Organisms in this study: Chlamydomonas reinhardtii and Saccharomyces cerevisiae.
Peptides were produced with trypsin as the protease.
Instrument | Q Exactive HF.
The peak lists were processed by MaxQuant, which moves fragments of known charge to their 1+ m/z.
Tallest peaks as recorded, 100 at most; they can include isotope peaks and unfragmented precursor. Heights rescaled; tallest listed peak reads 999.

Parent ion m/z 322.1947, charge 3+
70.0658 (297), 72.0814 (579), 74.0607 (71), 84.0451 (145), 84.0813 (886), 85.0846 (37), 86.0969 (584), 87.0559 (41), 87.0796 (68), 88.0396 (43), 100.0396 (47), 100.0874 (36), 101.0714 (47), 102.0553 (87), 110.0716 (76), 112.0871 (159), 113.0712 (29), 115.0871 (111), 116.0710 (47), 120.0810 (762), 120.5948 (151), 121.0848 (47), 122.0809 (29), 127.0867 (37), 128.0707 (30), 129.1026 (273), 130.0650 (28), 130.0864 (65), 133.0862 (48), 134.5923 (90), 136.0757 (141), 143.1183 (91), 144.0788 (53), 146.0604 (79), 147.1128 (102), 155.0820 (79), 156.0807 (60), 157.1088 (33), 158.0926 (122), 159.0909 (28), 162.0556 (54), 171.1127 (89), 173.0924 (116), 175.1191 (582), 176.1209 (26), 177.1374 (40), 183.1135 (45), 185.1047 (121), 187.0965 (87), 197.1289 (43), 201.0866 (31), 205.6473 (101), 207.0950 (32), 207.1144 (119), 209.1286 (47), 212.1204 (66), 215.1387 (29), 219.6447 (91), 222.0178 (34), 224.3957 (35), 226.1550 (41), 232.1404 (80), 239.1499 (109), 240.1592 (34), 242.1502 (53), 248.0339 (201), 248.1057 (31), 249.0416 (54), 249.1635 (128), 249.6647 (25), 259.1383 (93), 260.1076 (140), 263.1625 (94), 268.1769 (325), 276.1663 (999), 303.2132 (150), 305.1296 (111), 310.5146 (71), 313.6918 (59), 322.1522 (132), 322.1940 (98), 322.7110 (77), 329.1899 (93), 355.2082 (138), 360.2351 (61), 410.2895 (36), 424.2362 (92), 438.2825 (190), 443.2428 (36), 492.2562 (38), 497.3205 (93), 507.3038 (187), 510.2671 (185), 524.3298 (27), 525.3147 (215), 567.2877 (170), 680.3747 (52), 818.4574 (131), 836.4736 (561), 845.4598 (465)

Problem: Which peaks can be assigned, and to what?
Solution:
mz,ion
175.1191,y1
276.1663,y2
212.1204,y3^2
510.2671,y4
567.2877,y5
680.3747,y6
836.4736,y7
157.1088,y1-H2O
158.0926,y1-NH3
259.1383,y2-NH3
492.2562,y4-H2O
818.4574,y7-H2O
268.1769,b2-NH3
134.5923,b2-NH3^2
438.2825,b4-NH3
219.6447,b4-NH3^2
524.3298,b5-H2O
525.3147,b5-NH3
263.1625,b5-NH3^2
322.1940,parent^3
143.1183,internal-LG-CO
171.1127,internal-LG
74.0607,immonium T
84.0813,immonium K-NH3
86.0969,immonium L/I
112.0871,immonium R-NH3
120.0810,immonium F
85.0846,immonium K-NH3 13C
121.0848,immonium F 13C
176.1209,y1 13C

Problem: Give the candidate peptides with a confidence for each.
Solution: KRLGSFTR (prob. 99%)

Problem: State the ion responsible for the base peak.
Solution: The ion observed at m/z 276.1663 is y2. It represents the last 2 residues (TR), charge 1+.

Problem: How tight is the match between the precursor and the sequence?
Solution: The error is +0.9 ppm, given a calculated m/z of 322.1944.